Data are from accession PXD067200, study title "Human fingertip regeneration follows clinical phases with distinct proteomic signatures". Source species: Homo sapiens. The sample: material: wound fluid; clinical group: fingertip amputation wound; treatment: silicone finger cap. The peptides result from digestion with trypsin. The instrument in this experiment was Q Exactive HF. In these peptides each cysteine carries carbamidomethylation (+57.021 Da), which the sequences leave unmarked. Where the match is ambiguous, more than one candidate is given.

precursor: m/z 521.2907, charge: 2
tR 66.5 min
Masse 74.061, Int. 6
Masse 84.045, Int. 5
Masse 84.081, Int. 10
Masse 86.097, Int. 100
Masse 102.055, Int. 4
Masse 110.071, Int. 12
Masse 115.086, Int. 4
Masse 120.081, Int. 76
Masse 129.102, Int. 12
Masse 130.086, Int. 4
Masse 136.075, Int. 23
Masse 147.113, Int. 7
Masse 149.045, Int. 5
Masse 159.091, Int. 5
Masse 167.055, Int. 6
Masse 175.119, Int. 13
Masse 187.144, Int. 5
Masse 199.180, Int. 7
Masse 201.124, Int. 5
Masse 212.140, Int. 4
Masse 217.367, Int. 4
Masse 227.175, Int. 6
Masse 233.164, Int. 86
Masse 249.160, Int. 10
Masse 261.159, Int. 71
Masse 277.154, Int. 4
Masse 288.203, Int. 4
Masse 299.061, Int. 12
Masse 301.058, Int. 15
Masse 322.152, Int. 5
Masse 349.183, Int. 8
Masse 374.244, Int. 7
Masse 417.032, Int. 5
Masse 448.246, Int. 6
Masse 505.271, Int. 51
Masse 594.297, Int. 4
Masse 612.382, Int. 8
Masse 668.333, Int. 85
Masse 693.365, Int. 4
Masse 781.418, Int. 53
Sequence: none found